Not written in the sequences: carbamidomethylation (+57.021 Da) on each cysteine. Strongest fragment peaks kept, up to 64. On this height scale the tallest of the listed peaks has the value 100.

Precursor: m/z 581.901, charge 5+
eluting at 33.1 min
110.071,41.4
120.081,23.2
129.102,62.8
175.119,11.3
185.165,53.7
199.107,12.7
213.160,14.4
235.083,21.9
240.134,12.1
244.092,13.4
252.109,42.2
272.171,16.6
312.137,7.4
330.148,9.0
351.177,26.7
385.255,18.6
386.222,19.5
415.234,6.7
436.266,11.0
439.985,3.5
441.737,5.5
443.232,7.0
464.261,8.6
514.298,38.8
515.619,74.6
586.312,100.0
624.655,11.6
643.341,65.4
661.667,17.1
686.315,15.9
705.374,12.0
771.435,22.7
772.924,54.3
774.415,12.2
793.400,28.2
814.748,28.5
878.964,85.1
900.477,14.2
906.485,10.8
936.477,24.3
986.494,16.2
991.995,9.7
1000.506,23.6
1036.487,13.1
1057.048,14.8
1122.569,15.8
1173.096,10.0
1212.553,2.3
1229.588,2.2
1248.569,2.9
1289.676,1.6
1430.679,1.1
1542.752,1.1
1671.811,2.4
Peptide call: IVNHPTMLQDPDVREFLEKEELPR [almost certain]
PTMs: none | Formula: C128H205N35O40S | Monoisotopic mass: 2904.4804 Da | Intensity explained: 84% | Bond coverage: 17 of 23 | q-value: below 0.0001 | From protein: Sorting nexin-1 (SNX1, Q13596) | Position in protein: 249-272 | Organism: Homo sapiens | Order not fixed by the main ion series: I1-V2, N3-H4, P11-D12, V13-R14, E15-L17
Matched peaks:
110.071,41.4 = imm. H
120.081,23.2 = imm. F
129.102,62.8 = unassigned
175.119,11.3 = y1+
185.165,53.7 = a2+
199.107,12.7 = int PT
213.160,14.4 = b2+
235.083,21.9 = unassigned
240.134,12.1 = unassigned
244.092,13.4 = int QD
252.109,42.2 = int NH
272.171,16.6 = y2+
312.137,7.4 = int PTM-H2O
330.148,9.0 = int PTM
351.177,26.7 = int VNH
385.255,18.6 = y3+
386.222,19.5 = y6++
415.234,6.7 = unassigned
436.266,11.0 = a4+
439.985,3.5 = unassigned
441.737,5.5 = y7-H2O++
443.232,7.0 = int PTML
464.261,8.6 = b4+
514.298,38.8 = y4+
515.619,74.6 = y12+++
586.312,100.0 = y14+++
624.655,11.6 = y15+++
643.341,65.4 = y5+
661.667,17.1 = unassigned
686.315,15.9 = int PTMLQD
705.374,12.0 = unassigned
771.435,22.7 = y6+
772.924,54.3 = y12++
774.415,12.2 = unassigned
793.400,28.2 = b7+
814.748,28.5 = y20+++
878.964,85.1 = y14++
900.477,14.2 = y7+
906.485,10.8 = b8+
936.477,24.3 = y15++
986.494,16.2 = unassigned
991.995,9.7 = y16-NH3++
1000.506,23.6 = y16++
1036.487,13.1 = unassigned
1057.048,14.8 = y17++
1122.569,15.8 = y18++
1173.096,10.0 = y19++
1212.553,2.3 = unassigned
1229.588,2.2 = b11-NH3+
1248.569,2.9 = unassigned
1289.676,1.6 = y10+
1430.679,1.1 = unassigned
1542.752,1.1 = unassigned
1671.811,2.4 = unassigned

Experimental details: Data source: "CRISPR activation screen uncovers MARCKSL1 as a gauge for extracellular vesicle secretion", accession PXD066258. The biological material was derived from Homo sapiens. TurboID streptavidin pull-down gel bands; reduction, alkylation, in-gel trypsin digestion. Protein digestion was performed with trypsin. Which fragmentation method? HCD.